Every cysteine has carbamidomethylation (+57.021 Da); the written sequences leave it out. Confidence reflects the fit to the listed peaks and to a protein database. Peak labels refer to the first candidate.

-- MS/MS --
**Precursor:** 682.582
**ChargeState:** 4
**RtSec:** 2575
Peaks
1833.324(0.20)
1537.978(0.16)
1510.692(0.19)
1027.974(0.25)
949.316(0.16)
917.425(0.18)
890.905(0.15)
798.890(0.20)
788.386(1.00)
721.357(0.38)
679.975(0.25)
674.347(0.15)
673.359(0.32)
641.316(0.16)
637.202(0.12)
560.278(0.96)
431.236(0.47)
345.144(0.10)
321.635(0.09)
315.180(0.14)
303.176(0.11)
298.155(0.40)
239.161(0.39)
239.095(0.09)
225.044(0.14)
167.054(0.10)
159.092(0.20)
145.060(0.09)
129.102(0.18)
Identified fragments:
y2 +RQ	303.176
y3 +Q	431.236
y4 +E	560.278
y5 +L	673.359
y6 +D	788.386
y7 +E	917.425
b2 +WK	315.180
b13(2+)	721.357
b19(2+)	1027.974
b2-17	298.155
internal SG	145.060
imm. W	159.092
Possible identities:
1) WKPRSQLQDASSGPGTNEDLEQRQ: 90%
Mods: none; Intensity explained: 61%; Bond coverage: 8 of 23; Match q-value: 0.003; Source protein: Gastrin (Gast, P48757); Taxon: Mus musculus

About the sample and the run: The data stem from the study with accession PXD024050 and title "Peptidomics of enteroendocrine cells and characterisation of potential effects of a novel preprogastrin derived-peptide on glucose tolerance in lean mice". The sample analysed here came from Mus musculus. Prep note: protease digestion skipped. Spectra were acquired on Q Exactive.